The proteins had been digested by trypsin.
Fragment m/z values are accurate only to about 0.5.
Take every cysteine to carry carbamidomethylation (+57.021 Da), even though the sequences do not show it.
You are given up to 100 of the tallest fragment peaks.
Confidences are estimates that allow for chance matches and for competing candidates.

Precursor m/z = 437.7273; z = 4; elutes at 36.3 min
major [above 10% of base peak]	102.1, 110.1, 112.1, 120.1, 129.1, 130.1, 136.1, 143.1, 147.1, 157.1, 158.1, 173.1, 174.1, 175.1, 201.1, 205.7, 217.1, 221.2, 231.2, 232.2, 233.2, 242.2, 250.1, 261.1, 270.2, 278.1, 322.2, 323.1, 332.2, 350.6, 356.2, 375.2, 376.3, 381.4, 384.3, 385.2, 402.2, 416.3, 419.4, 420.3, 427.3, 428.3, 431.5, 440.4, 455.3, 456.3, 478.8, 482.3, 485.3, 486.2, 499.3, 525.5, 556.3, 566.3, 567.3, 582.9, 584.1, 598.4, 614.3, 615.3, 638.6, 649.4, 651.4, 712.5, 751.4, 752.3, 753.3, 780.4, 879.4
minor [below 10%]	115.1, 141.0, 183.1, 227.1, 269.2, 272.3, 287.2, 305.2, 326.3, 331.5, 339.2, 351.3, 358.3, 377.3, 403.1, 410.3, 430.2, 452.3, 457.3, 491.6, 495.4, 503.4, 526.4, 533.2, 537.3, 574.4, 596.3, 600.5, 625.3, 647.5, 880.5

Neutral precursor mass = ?
It is 1746.880 Da, since (m/z − 1.00728) × 4 gives that value.

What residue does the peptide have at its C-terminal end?
That is arginine (R).

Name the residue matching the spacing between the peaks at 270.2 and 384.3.
The spacing comes out at 114.1. That corresponds to asparagine (N), residue mass 114.0.

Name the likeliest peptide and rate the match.
1) RINAEDGLKHEYFR - almost certain

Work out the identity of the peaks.
110.1,imm. H
120.1,imm. F
129.1,a1
136.1,imm. Y
157.1,y1-H2O
175.1,y1
242.2,a2
270.2,b2
305.2,y2-NH3
322.2,y2
356.2,a3
376.3,y5++
384.3,b3
385.2,b3 M+1
455.3,b4
456.3,b4 M+1
485.3,y3
486.2,y3 M+1
499.3,b9++
566.3,b5-H2O
567.3,b5-NH3
582.9,y9++
596.3,y4-H2O
614.3,y4
615.3,y4 M+1
647.5,y10++
751.4,y5
752.3,y5 M+1
879.4,y6
880.5,y6 M+1

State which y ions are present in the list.
y1, y2, y3, y4, y5, y6, y9 and y10.

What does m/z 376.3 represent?
The identity of the m/z 376.3 peak is y5++: the last 5 residues (HEYFR), charge 2+.

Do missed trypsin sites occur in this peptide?
2, after R1 and K9.